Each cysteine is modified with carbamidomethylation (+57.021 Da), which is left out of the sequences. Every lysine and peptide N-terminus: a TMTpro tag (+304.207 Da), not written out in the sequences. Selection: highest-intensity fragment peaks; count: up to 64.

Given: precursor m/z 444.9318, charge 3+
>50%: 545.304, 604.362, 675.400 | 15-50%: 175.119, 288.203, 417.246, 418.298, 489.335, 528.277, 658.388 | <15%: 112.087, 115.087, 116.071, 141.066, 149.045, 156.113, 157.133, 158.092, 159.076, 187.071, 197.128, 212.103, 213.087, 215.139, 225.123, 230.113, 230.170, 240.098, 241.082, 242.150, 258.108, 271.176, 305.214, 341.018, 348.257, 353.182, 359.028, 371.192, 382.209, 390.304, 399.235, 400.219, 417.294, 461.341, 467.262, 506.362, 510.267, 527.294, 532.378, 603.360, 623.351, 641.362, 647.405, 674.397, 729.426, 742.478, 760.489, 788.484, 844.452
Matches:
1. LADALQELR 0.99
Elemental formula: C52[13C]7H102N14[15N]2O18 | Precursor mass error: +0.2 ppm | Intensity explained: 89% | Bond coverage: 8 of 8 | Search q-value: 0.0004 | Neutral mass: 1331.774 Da
Ions assigned:
- 112.087: immonium R-17
- 158.092: y1-17
- 159.076: internal AD-28
- 175.119: y1
- 187.071: internal AD
- 230.113: internal QE-28
- 240.098: internal QE-18
- 242.150: internal LQ
- 258.108: internal QE
- 271.176: y2-17
- 288.203: y2
- 305.214: tag ion
- 353.182: internal LQE-18
- 371.192: internal LQE
- 390.304: a1
- 399.235: y3-18
- 400.219: y3-17
- 417.246: y3
- 418.298: b1
- 461.341: a2
- 489.335: b2
- 527.294: y4-18
- 528.277: y4-17
- 545.304: y4
- 604.362: b3
- 641.362: y5-17
- 647.405: a4
- 658.388: y5
- 675.400: b4
- 729.426: y6
- 760.489: a5
- 788.484: b5
- 844.452: y7

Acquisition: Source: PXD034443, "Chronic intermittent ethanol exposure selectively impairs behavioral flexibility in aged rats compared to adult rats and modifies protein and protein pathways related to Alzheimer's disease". Sample from Rattus norvegicus. Sample conditions: material: hippocampus; time: aged (70 weeks old at start); tmt mix: ethanol gavage and water gavage rats; fraction: 2. Digest: trypsin. Which instrument? Q Exactive HF.